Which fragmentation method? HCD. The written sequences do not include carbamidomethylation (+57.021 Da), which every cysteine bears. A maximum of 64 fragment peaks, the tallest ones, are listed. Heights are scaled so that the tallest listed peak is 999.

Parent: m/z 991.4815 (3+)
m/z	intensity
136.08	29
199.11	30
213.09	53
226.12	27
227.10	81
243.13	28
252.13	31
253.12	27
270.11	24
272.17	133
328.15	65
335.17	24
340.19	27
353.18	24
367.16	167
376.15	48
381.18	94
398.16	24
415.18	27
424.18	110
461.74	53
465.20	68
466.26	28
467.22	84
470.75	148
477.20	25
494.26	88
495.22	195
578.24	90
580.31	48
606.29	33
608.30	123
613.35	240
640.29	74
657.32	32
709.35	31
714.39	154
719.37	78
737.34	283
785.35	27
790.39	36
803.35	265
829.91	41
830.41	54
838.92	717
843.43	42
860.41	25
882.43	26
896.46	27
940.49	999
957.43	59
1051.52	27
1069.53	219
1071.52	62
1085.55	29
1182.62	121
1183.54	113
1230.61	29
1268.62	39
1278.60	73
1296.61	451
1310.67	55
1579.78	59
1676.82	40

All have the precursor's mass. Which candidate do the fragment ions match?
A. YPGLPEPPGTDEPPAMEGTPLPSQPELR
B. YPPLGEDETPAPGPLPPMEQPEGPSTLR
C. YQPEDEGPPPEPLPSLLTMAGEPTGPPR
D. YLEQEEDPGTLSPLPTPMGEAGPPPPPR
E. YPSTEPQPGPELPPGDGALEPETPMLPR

Answer: E

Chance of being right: 99%
Peak identities:
136.08 Imm-Y
199.11 int(TP)
226.12 int(PQ)
227.10 int(EP)
243.13 int(EL)
252.13 int(PGP)
270.11 int(PGD)
272.17 y2
328.15 int(TEP)
340.19 int(PEL)
367.16 int(PPGD)
381.18 int(PGPE)
415.18 int(PSTE)
424.18 int(PPGDG)
461.74 y8-H2O 2+
470.75 y8 2+
494.26 int(PGPEL)
495.22 int(PPGDGA)
578.24 b5
606.29 int(PQPGPE)
613.35 y5
640.29 int(PSTEPQ)
714.39 y6
785.35 b7-H2O
790.39 y15 2+
803.35 b7
829.91 y16-H2O 2+
830.41 y16-NH3 2+
838.92 y16 2+
843.43 y7
940.49 y8
957.43 b9
1051.52 y9-H2O
1069.53 y9
1085.55 y21 2+
1182.62 y10
1268.62 a12
1278.60 b12-H2O
1296.61 b12
1310.67 y12
1579.78 y15
1676.82 y16